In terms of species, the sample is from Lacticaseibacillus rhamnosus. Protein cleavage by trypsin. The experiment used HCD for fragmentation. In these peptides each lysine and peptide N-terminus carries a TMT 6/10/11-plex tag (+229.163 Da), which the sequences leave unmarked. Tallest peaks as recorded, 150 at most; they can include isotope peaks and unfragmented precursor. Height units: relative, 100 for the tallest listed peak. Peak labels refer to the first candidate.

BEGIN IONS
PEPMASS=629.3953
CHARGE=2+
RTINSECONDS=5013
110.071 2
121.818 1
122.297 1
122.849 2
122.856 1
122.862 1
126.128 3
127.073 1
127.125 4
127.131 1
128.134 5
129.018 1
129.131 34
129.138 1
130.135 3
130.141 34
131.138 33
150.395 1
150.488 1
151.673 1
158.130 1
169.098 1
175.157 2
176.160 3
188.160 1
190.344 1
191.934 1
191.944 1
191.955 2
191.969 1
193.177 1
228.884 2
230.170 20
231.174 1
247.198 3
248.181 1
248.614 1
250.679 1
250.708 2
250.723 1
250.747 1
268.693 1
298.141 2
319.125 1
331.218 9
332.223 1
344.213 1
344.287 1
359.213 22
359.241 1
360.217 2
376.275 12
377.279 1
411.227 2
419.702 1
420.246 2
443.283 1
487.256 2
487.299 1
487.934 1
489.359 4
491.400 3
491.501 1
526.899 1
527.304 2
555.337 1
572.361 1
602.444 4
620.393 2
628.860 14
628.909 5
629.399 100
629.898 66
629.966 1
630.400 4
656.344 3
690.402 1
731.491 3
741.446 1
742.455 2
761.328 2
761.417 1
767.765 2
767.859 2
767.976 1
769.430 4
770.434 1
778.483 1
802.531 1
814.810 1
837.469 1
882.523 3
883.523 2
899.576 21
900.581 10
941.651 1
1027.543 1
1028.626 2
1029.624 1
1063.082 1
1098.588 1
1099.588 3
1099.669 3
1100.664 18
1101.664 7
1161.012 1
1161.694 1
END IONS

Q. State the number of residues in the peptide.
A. 7 residues long.

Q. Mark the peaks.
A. {"629.399": "parent²⁺", "629.898": "parent²⁺ iso1", "130.141": "reporter ion", "129.131": "reporter ion", "131.138": "reporter ion", "359.213": "b1", "899.576": "y6", "230.170": "intact tag", "376.275": "y1", "900.581": "y6 iso1", "331.218": "a1", "128.134": "reporter ion", "127.125": "reporter ion", "630.400": "parent²⁺ iso2", "489.359": "y2", "602.444": "y3", "769.430": "b5", "656.344": "b4", "882.523": "b6", "126.128": "reporter ion", "130.135": "reporter ion", "731.491": "y4", "411.227": "internal PAEL", "360.217": "b1 iso1", "298.141": "internal PAE", "620.393": "parent-H2O²⁺", "883.523": "b6 iso1", "527.304": "b3", "802.531": "y5", "231.174": "intact tag iso1", "377.279": "y1 iso1", "770.434": "b5 iso1", "169.098": "internal PA", "332.223": "a1 iso1", "129.138": "reporter ion", "127.131": "reporter ion"}

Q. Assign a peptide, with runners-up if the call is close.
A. EPAELIK - almost certain

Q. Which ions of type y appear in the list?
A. y1, y2, y3, y4, y5 and y6.

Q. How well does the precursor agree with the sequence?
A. The mass error is +1.2 ppm, as the calculated m/z is 629.3946.

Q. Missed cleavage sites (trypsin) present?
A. No site was missed.

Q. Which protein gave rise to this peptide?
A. Translation initiation factor IF-2 (infB, A0AAP7FWB1), residues 369 to 375.